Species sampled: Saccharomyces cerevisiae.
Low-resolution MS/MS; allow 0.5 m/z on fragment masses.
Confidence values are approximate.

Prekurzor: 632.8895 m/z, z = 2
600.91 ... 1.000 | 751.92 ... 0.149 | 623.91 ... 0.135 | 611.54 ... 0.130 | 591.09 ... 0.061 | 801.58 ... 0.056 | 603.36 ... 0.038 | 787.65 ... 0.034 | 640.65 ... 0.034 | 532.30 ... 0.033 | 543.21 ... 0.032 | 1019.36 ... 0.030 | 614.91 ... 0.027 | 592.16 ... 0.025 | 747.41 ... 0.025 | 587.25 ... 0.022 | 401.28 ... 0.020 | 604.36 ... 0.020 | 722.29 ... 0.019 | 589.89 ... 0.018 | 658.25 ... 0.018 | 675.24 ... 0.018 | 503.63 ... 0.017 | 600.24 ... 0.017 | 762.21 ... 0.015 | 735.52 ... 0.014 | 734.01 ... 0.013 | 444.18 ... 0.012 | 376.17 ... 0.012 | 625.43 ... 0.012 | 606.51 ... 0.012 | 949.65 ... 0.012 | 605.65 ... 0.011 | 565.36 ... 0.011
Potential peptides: unidentified
Measured neutral mass: 1263.764 Da